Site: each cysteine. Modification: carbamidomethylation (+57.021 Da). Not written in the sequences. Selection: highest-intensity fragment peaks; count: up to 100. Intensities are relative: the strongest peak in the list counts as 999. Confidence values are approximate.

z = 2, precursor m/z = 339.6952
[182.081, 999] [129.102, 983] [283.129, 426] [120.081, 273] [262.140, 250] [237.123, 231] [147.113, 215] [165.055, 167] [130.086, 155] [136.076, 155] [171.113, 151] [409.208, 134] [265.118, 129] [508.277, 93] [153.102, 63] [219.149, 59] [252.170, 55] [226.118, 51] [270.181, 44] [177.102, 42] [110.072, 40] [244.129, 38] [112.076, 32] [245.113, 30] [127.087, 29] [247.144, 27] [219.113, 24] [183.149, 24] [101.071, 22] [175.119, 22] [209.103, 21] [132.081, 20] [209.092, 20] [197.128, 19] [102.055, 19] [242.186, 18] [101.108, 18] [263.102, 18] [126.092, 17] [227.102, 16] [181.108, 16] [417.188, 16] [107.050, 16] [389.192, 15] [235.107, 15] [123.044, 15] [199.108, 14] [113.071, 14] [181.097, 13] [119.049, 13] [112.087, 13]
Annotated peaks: 182.08 y1 | 136.08 Y immonium | 171.11 b2 | 409.21 y4 | 508.28 y5 | 153.10 b2-H2O | 252.17 b3-H2O | 270.18 b3 | 242.19 a3
Sequences that fit:
1. VAVVAGY: 0.65
Precursor neutral mass: 677.376 Da

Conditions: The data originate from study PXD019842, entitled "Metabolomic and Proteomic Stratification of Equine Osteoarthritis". The sample was prepared from Equus caballus. Protein cleavage by trypsin. Data were collected on Q Exactive.